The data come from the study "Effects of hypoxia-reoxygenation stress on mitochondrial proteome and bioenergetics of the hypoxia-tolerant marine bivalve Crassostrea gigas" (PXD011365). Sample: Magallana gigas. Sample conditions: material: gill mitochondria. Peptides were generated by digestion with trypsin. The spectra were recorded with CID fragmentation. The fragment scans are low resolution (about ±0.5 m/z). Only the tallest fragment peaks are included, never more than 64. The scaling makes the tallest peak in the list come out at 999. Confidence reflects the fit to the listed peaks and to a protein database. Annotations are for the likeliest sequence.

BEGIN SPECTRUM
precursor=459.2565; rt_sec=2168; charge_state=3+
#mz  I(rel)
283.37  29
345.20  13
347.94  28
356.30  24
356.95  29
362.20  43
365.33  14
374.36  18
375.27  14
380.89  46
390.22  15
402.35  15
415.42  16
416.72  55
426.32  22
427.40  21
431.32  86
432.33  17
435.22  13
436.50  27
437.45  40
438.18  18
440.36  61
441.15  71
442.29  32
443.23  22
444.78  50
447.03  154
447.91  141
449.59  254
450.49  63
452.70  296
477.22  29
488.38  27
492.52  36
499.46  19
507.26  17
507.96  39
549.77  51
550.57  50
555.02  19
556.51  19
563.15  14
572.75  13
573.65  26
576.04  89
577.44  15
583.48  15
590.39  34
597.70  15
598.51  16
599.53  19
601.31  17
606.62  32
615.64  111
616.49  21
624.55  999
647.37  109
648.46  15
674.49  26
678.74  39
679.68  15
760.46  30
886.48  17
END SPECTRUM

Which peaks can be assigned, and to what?
362.20 (y3), 380.89 (y7++), 444.78 (y8++), 477.22 (y4), 488.38 (b4), 507.96 (b9++), 576.04 (y10++), 590.39 (y5), 615.64 (b11++ or y11-H2O++), 624.55 (y11++), 647.37 (y6), 648.46 (y6 M+1), 760.46 (y7)

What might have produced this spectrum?
  KPFDKLGLDNTK - almost certain, 99%

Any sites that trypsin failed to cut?
1, namely after K5.

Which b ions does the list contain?
b4 and b9.